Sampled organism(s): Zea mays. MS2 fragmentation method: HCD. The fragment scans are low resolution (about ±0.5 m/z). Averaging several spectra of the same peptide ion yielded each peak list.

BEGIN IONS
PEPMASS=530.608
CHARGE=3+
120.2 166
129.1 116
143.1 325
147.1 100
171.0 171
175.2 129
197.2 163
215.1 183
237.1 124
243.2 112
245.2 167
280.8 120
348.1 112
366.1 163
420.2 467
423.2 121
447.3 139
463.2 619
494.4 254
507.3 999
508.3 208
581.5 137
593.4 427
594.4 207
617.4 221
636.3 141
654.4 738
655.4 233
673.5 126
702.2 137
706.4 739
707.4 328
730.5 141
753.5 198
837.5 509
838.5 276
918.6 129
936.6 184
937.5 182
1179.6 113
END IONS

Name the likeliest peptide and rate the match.
#1 DGIHAVLMVFSGTSR (very strong)

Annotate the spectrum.
120.2 immonium F, 175.2 y1, 245.2 y2-NH3, 420.2 y4, 423.2 b4, 494.4 b5, 507.3 y5, 508.3 y5 iso1, 593.4 b6, 594.4 b6 iso1, 636.3 y6-H2O, 654.4 y6, 655.4 y6 iso1, 706.4 b7, 707.4 b7 iso1, 753.5 y7, 837.5 b8, 838.5 b8 iso1, 936.6 b9

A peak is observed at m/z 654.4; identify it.
You are looking at y6 at m/z 654.4, which corresponds to the last 6 residues (FSGTSR), charge 1+.

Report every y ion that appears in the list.
y1, y4, y5, y6 and y7.

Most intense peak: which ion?
The peak at m/z 507.3 is the ion y5, which here means the last 5 residues (SGTSR), charge 1+.